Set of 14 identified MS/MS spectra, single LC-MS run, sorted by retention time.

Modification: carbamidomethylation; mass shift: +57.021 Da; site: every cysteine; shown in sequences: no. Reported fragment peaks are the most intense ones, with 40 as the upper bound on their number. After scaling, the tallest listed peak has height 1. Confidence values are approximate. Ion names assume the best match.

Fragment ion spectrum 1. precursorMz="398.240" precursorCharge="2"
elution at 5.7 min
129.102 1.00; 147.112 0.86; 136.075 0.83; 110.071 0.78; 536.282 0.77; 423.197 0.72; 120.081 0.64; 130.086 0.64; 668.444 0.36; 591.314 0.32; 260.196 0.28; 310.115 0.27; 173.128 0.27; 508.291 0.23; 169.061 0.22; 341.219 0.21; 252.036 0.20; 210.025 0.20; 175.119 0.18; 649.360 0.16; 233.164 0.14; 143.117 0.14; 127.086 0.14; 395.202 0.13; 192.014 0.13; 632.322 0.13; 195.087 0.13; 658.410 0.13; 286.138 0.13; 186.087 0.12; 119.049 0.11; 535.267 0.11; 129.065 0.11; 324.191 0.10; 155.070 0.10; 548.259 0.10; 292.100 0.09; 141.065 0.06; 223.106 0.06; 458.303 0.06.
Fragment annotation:
H immonium	110.071
y1-H2O	129.102
y1-NH3	130.086
y1	147.112
b2	195.087
y2	260.196
int GDI	286.138
b3-H2O	292.100
b3	310.115
a4	395.202
b4	423.197
b5	536.282
b6	649.360
y6	658.410
Best hit: HGDILLK
Est. probability: 99%
Formula: C36H62N10O10
Monoisotopic mass: 794.4650 Da
Explained intensity: 54%
Taxon: Dictyostelium discoideum
Observed mass: 794.465 Da

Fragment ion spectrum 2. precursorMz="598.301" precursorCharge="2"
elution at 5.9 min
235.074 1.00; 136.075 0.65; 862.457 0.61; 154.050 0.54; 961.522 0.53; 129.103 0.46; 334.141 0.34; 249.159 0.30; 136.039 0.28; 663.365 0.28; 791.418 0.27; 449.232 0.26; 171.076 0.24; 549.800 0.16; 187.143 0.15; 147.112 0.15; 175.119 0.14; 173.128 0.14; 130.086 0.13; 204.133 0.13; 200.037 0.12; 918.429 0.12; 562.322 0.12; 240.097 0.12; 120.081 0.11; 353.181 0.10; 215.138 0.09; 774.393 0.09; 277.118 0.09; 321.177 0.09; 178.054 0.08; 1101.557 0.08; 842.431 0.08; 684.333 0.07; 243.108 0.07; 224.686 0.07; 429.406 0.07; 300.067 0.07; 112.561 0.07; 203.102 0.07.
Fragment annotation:
y1-H2O	129.103
y1-NH3	130.086
y1	147.112
b2-CH4SO	171.076
int TI-CO	187.143
int TI	215.138
b2	235.074
y3	321.177
b3	334.141
y5	449.232
y6	562.322
y7	663.365
y8-NH3	774.393
y8	791.418
y9	862.457
y10	961.522
Best hit: SM[+15.9949]VAQTIGASSK
Est. probability: 99%
Formula: C48H86N14O19S
Monoisotopic mass: 1194.5914 Da
Explained intensity: 56%
Taxon: Dictyostelium discoideum
Observed mass: 1194.587 Da

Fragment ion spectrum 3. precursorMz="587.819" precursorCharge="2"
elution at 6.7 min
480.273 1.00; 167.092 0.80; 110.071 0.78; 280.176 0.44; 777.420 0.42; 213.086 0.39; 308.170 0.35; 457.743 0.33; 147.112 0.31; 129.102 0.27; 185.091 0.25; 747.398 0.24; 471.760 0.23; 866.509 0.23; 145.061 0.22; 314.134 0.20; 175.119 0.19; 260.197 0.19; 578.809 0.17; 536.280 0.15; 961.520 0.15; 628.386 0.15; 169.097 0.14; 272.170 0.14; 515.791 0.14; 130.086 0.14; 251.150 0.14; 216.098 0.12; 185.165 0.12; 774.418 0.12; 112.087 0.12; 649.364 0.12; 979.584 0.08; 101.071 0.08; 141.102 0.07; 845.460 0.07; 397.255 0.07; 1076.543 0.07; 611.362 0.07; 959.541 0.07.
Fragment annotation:
R-NH3 immonium	112.087
b2	145.061
y1	175.119
b3	216.098
y2	272.170
y8-NH3++	471.760
y8++	480.273
y9++	515.791
precursor-H2O++	578.809
y5-NH3	611.362
y5	628.386
y6-NH3	774.418
y7-NH3	845.460
y8	959.541
Best hit: SGAPAYLSRPR
Est. probability: 99%
Formula: C51H83N17O15
Monoisotopic mass: 1173.6255 Da
Explained intensity: 30%
Taxon: Dictyostelium discoideum
Observed mass: 1173.623 Da

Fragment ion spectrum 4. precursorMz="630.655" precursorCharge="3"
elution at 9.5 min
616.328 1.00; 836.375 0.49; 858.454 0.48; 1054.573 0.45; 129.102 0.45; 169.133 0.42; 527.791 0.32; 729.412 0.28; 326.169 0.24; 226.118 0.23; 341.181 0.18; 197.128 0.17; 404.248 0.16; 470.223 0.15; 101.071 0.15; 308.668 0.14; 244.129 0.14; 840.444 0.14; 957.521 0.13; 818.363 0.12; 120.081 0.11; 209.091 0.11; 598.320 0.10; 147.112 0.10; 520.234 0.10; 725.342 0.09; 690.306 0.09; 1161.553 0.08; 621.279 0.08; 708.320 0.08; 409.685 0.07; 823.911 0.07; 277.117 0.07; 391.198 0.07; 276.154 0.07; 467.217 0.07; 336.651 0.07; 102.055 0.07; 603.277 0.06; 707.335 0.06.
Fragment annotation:
Q immonium	101.071
E immonium	102.055
F immonium	120.081
y1-H2O	129.102
y1	147.112
int PV-CO	169.133
int PV	197.128
b2-H2O	226.118
b2	244.129
y2	276.154
int FE	277.117
y5++	308.668
int PVE	326.169
int PDK	341.181
b3	391.198
y3	404.248
b7-H2O++	409.685
b8++	467.217
int PDKE	470.223
b4	520.234
y9++	527.791
y5-H2O	598.320
b5-H2O	603.277
y5	616.328
b6-H2O	690.306
b6	708.320
y6	729.412
b7-H2O	818.363
y14++	823.911
b7	836.375
y7-H2O	840.444
y7	858.454
y8	957.521
y9	1054.573
Best hit: DKFETSQPVEIPDKEK
Est. probability: 99%
Formula: C83H132N20O30
Monoisotopic mass: 1888.9418 Da
Explained intensity: 94%
Taxon: Dictyostelium discoideum
Observed mass: 1888.943 Da

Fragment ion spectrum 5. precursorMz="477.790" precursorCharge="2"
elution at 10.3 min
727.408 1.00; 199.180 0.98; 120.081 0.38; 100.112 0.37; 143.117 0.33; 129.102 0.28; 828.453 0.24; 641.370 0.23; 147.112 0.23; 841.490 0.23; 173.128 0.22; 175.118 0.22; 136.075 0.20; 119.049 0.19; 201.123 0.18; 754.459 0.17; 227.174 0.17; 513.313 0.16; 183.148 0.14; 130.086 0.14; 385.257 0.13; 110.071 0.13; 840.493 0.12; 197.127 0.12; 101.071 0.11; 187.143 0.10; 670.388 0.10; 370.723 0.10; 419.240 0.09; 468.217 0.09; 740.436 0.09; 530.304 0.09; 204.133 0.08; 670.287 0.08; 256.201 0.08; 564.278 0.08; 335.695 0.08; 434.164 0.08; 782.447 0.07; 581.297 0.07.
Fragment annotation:
Q immonium	101.071
a2	173.128
y1	175.118
b2	201.123
y3	385.257
y4	513.313
y5	641.370
y6	754.459
y7	841.490
Best hit: LSLQQPIR
Est. probability: 99%
Formula: C42H75N13O12
Monoisotopic mass: 953.5658 Da
Explained intensity: 21%
Taxon: Dictyostelium discoideum
Observed mass: 953.565 Da

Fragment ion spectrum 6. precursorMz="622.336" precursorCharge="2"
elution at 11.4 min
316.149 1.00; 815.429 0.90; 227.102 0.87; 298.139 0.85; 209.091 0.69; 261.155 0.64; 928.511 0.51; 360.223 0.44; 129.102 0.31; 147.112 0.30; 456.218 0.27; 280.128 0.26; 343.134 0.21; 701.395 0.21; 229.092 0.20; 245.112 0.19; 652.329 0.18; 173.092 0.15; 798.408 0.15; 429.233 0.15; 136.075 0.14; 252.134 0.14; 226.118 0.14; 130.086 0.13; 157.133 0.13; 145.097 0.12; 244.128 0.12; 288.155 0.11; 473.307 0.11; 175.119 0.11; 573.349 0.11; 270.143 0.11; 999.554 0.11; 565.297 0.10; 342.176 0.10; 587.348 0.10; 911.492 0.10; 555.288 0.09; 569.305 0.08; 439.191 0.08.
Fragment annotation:
y1-H2O	129.102
y1-NH3	130.086
int TA-CO	145.097
y1	147.112
int TA	173.092
b2-H2O	227.102
int NN	229.092
y2-NH3	244.128
b2	245.112
y2	261.155
a3	288.155
b3-H2O	298.139
b3	316.149
int INN	342.176
int NNN	343.134
y3	360.223
b4	429.233
int INNN	456.218
y4	473.307
y5	587.348
y6	701.395
y7-NH3	798.408
y7	815.429
y8-NH3	911.492
y8	928.511
y9	999.554
Best hit: [+42.0106]-TTAINNNIVNK
Est. probability: 99%
Formula: C52H90N16O19
Monoisotopic mass: 1242.6568 Da
Explained intensity: 78%
Taxon: Dictyostelium discoideum
Observed mass: 1242.657 Da

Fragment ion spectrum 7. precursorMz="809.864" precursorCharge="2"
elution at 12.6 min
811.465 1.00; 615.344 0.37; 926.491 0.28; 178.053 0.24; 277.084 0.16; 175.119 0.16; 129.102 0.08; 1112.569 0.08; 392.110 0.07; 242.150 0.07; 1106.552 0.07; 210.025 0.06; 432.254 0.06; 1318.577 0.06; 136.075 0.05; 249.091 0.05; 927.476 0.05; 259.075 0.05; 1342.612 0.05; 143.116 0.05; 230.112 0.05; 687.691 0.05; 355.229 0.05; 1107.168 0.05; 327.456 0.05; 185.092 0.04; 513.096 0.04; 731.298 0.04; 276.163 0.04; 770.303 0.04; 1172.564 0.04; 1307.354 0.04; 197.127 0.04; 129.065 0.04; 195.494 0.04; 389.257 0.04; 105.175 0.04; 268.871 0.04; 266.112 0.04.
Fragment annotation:
y1	175.119
int PV	197.127
a2	249.091
b2-H2O	259.075
y2	276.163
b2	277.084
b3	392.110
y5	615.344
y7	811.465
y8	926.491
Best hit: M[+15.9949]EDDSVDPVPEITR
Est. probability: 99%
Formula: C66H107N17O28S
Monoisotopic mass: 1617.7192 Da
Explained intensity: 58%
Taxon: Dictyostelium discoideum
Observed mass: 1617.713 Da

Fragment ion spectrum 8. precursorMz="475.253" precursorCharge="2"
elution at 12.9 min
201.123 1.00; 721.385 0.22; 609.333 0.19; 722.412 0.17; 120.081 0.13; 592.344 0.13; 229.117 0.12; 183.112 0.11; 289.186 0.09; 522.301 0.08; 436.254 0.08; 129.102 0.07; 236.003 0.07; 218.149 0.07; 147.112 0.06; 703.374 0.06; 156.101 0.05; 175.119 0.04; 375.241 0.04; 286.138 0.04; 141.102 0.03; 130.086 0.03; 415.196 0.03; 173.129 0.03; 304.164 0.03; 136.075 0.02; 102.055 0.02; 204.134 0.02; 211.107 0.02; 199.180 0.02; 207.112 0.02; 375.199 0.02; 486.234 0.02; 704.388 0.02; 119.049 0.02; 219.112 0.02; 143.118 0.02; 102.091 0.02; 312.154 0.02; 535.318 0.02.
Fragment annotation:
E immonium	102.055
F immonium	120.081
y1-H2O	129.102
y1-NH3	130.086
y1	147.112
a2	201.123
b2-H2O	211.107
y2	218.149
int FA	219.112
b2	229.117
int EGV	286.138
y3	289.186
int GVF	304.164
int GVFA	375.199
y4	436.254
y5	535.318
y6	592.344
y7-H2O	703.374
y7	721.385
Best hit: DIEGVFAAK
Est. probability: 99%
Formula: C43H68N10O14
Monoisotopic mass: 948.4916 Da
Explained intensity: 68%
Taxon: Dictyostelium discoideum
Observed mass: 948.491 Da

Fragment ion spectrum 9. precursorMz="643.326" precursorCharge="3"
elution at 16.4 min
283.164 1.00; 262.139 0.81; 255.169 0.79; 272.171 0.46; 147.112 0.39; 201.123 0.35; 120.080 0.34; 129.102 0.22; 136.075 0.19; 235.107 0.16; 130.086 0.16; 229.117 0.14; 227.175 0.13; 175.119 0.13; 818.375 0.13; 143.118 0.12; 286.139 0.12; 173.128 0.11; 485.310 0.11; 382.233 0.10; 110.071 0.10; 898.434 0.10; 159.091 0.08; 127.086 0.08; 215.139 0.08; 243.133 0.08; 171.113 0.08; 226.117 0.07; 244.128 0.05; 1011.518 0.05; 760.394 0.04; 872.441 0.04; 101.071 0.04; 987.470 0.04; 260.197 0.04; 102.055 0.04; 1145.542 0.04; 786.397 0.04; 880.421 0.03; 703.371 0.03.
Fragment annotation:
E immonium	102.055
y1-H2O	129.102
y1-NH3	130.086
y1	147.112
a2	201.123
b2	229.117
y2	260.197
b3	286.139
y5	485.310
y9	872.441
y10	987.470
y12	1145.542
Best hit: DLGEVVAVTGDGTNDGPALK
Est. probability: 90%
Formula: C81H134N22O32
Monoisotopic mass: 1926.9535 Da
Explained intensity: 23%
Taxon: Dictyostelium discoideum
Observed mass: 1926.956 Da

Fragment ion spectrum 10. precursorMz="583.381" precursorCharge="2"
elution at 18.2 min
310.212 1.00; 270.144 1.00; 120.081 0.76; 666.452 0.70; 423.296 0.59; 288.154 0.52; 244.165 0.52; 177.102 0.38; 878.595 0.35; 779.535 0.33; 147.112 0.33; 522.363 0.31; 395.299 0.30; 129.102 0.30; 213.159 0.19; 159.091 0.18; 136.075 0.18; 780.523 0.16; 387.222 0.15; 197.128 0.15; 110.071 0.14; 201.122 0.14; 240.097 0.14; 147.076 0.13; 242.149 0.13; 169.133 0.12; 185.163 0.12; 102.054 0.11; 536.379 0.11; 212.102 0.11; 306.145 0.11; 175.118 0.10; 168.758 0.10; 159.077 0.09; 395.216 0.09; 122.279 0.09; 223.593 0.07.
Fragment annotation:
y1-H2O	129.102
a2	147.076
y1	147.112
y2	244.165
b3-H2O	270.144
b3	288.154
int VLP	310.212
b4	387.222
int IVLP	423.296
y6	666.452
y7	779.535
Best hit: SSIVLPVLIPK
Est. probability: 99%
Formula: C56H100N12O14
Monoisotopic mass: 1164.7482 Da
Explained intensity: 54%
Taxon: Dictyostelium discoideum
Observed mass: 1164.747 Da

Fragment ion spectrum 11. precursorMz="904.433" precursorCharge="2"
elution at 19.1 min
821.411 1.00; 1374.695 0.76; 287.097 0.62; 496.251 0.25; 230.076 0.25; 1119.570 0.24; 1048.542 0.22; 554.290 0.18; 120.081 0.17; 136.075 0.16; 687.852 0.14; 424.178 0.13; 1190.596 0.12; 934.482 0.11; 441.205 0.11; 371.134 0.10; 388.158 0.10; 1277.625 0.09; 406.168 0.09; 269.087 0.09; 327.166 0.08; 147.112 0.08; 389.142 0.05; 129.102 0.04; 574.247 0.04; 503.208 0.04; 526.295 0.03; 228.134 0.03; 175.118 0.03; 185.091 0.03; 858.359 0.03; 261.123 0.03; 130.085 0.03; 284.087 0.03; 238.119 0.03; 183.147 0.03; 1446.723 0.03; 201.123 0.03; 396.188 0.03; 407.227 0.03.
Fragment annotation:
F immonium	120.081
y1	175.118
int PS	185.091
int NI	228.134
b2	230.076
b3-H2O	269.087
b3	287.097
int PSAA	327.166
int PSAAN	441.205
y4	496.251
int PSAANI	554.290
y13++	687.852
y7	821.411
y8	934.482
y9	1048.542
y10	1119.570
y11	1190.596
y12	1277.625
y13	1374.695
Best hit: DNGFPSAANIPLDSFSR
Est. probability: 99%
Formula: C79H118N22O27
Monoisotopic mass: 1806.8537 Da
Explained intensity: 80%
Taxon: Dictyostelium discoideum
Observed mass: 1806.851 Da

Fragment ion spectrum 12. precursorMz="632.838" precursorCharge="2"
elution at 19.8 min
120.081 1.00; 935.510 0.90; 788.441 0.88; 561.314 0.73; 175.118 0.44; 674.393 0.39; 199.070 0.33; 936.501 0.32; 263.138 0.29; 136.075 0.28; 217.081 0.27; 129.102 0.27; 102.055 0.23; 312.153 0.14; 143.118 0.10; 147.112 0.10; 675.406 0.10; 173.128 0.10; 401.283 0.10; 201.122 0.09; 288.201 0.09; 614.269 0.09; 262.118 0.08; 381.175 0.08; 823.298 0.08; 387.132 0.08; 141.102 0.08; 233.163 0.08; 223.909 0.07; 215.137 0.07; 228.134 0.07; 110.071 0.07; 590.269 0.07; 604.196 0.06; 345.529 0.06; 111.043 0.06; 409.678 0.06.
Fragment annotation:
a1	102.055
F immonium	120.081
int SL-CO	173.128
y1	175.118
b2-H2O	199.070
int SL	201.122
b2	217.081
int NI	228.134
int FN	262.118
y2	288.201
b3-H2O	312.153
y3	401.283
y4	561.314
y5	674.393
y6	788.441
y7	935.510
Best hit: ESLFNICLLR
Est. probability: 99%
Formula: C56H93N15O16S
Monoisotopic mass: 1263.6645 Da
Explained intensity: 70%
Taxon: Dictyostelium discoideum
Observed mass: 1263.661 Da

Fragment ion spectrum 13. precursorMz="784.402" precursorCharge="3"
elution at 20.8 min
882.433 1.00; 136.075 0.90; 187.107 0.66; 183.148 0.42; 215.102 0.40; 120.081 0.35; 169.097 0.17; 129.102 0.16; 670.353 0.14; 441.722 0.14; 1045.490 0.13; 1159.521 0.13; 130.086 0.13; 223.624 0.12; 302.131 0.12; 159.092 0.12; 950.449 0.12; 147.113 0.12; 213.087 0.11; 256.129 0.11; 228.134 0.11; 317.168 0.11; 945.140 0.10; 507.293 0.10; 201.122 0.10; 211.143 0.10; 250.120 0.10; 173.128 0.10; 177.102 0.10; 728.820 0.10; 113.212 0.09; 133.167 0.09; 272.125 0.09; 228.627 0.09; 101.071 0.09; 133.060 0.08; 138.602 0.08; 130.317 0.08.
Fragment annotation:
F immonium	120.081
y1-H2O	129.102
y1-NH3	130.086
Y immonium	136.075
y1	147.113
int PA	169.097
int VT-CO	173.128
int PI-CO	183.148
a2	187.107
int VT	201.122
int PI	211.143
int PD	213.087
b2	215.102
int SPA	256.129
b3	302.131
y7++	441.722
y4	507.293
b7	670.353
y7	882.433
y8	1045.490
y9	1159.521
Best hit: DVSPAVTAIGPIANYPDYNFVK
Est. probability: 90%
Formula: C109H163N25O33
Monoisotopic mass: 2350.1845 Da
Explained intensity: 77%
Taxon: Dictyostelium discoideum
Observed mass: 2350.184 Da

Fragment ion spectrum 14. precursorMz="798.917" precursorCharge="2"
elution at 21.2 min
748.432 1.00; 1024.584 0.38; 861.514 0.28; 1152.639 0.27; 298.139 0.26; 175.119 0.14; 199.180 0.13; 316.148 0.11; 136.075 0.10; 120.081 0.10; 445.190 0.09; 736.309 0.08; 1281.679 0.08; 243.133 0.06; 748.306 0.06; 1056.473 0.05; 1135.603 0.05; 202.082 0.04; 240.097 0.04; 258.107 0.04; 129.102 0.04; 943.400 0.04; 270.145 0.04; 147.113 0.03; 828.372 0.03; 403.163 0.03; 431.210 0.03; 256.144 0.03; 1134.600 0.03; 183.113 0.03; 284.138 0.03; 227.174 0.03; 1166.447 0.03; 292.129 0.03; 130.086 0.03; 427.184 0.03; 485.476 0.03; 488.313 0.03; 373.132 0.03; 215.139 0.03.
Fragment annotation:
Y immonium	136.075
y1	175.119
int LI-CO	199.180
int LE-CO	215.139
int LI	227.174
int EQ-H2O	240.097
int LE	243.133
int EQ	258.107
int QY	292.129
b3-H2O	298.139
b3	316.148
b4-H2O	427.184
b4	445.190
y4	488.313
b6	736.309
y6	748.432
y7	861.514
y8	1024.584
y9-NH3	1135.603
y9	1152.639
y10	1281.679
Best hit: DSLEQYIPYSLIR
Est. probability: 99%
Formula: C73H113N17O23
Monoisotopic mass: 1595.8195 Da
Explained intensity: 81%
Taxon: Dictyostelium discoideum
Observed mass: 1595.819 Da

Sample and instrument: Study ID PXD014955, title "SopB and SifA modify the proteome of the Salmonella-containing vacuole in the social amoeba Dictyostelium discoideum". The study's record names Dictyostelium discoideum and Salmonella enterica subsp. enterica serovar Typhimurium str. 14028S. Recorded for this sample: fraction: gel slice 3. Proteolysis was carried out with trypsin. Acquisition: HCD on Q Exactive.